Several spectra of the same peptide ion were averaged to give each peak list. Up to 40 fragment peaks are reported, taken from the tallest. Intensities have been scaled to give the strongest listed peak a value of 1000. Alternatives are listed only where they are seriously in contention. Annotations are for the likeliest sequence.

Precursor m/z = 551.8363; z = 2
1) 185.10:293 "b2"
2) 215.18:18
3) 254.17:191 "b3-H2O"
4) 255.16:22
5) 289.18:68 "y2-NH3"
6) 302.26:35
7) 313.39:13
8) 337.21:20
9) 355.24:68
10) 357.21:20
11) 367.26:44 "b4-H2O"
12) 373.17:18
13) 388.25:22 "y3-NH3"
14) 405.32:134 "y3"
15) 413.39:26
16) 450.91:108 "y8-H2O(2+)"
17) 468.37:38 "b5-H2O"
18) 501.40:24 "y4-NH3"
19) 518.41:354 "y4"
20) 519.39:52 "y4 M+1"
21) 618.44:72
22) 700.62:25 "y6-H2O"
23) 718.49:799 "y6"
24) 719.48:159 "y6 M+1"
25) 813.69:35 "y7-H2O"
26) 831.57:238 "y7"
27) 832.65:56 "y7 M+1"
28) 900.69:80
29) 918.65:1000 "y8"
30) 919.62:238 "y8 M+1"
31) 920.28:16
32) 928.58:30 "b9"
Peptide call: ALSLTVLVMR 0.99
Modifications: none | Bond coverage: 6 of 9

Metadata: The biological source of the sample is Zea mays. Fragmentation | HCD. Expect fragment mass errors of up to 0.5 m/z.